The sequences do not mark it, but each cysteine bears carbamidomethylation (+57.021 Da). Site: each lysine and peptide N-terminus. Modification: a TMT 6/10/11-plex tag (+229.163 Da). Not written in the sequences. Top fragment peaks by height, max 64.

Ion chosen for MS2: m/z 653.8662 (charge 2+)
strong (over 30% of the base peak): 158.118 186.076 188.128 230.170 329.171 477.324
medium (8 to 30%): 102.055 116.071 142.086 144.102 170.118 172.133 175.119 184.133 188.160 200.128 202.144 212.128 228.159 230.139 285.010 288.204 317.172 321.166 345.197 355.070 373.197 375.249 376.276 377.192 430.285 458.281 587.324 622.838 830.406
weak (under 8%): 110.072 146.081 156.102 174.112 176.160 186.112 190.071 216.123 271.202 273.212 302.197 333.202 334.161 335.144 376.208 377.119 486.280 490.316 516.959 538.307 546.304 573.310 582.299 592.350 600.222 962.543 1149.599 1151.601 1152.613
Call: DLEQDTK - 98%
Modified residues: only the fixed ones | Mass error: -0.3 ppm | Share of listed intensity explained: 24% | Bonds covered: 6 of 6 | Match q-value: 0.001 | Source protein: Unconventional myosin-IXa (Myo9a, Q8C170) | Taxon: Mus musculus | Measured neutral mass: 1305.718 Da | Residues whose order the peaks leave open: none
Ion assignments: cleaved tag (230.170), y2+ (477.324), b1+ (345.197), y1+ (376.276), b5+ (830.406), b2+ (458.281), immonium E (102.055), b3+ (587.324), a2+ (430.285), y6+ (962.543), y3+ (592.350)

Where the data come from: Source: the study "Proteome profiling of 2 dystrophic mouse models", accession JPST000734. The sample originates from Mus musculus. The sample: strain: C57BL/6 background; material: tibialis anterior muscle; health: mixed: healthy and Duchenne muscular dystrophy models; time: 16 weeks of age; multiplexed genotypes: wild type, mdx, mdx52 (3 mice each); fraction: IEF fraction 16. The protease used was trypsin. Which instrument and fragmentation? Q Exactive and HCD.